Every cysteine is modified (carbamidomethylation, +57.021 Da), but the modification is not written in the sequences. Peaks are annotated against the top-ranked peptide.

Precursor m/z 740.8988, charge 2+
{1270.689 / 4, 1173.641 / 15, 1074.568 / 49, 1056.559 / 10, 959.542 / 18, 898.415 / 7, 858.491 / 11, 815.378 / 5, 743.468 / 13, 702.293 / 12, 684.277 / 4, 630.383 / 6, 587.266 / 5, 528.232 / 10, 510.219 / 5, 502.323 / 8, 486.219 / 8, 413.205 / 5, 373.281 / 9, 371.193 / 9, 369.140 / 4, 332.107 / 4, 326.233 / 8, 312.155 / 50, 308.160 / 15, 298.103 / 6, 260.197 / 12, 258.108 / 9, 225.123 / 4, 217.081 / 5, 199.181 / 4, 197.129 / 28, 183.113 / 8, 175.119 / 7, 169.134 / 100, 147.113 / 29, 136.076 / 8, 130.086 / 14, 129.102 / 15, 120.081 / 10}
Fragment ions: y1 at 147.113; y2 at 260.197; y3 at 373.281; y4 at 502.323; y5 at 630.383; y6 at 743.468; y7 at 858.491; y8 at 959.542; y9 at 1074.568; y10 at 1173.641; y11 at 1270.689; b3 at 308.160; y1-H2O at 129.102; y1-NH3 at 130.086; y9-H2O at 1056.559; a2 at 183.113; internal VP-CO at 169.134; internal VP at 197.129; internal DT at 217.081; internal QE at 258.108; internal PVD at 312.155; internal DTD at 332.107; internal LQE at 371.193; internal PVDT at 413.205; internal DLQE at 486.219; internal PVDTD at 528.232
Ranked matches:
- (pyro)-QVPVDTDLQEIIK (prob. 99%)
Calculated mass: 1479.7821 Da; Explained intensity: 84%; Order not shown by the fragments: Q1-V2

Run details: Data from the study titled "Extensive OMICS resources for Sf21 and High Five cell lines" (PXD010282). The study covers Spodoptera frugiperda and Trichoplusia ni. Experimental condition: strain: Sf21; material: cells; extract: tryptic peptides, high pH reversed-phase prefractionated; method: MaxQuant Andromeda peak list, HCD FTMS. Protein cleavage by trypsin. The software merged each recognised isotope cluster into one peak at charge 1.